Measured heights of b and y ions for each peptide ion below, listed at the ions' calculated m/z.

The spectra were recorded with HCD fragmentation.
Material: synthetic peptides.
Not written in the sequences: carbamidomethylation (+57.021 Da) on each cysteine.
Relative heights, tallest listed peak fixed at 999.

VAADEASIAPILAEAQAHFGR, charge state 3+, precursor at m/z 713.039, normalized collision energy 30
[171.113, 526][b2]  [175.119, 78][y1]  [232.140, 71][y2]  [242.150, 155][b3]  [357.177, 153][b4]
[379.209, 101][y3]  [486.219, 88][b5]  [493.744, 35][y9^2]  [516.268, 118][y4]  [550.286, 112][y10^2]
[557.257, 46][b6]  [587.305, 125][y5]  [606.828, 20][y11^2]  [644.289, 32][b7]  [655.354, 999][y12^2]
[690.873, 660][y13^2]  [715.363, 133][y6]  [747.415, 170][y14^2]  [757.373, 44][b8]  [786.401, 153][y7]
[790.931, 355][y15^2]  [826.449, 288][y16^2]  [828.410, 32][b9]  [890.971, 81][y17^2]  [915.443, 177][y8]
[925.463, 48][b10]  [948.484, 105][y18^2]  [984.003, 109][y19^2]  [986.480, 296][y9]  [1019.521, 36][y20^2]
[1099.564, 175][y10]  [1212.648, 41][y11]  [1309.701, 428][y12]  [1380.738, 104][y13]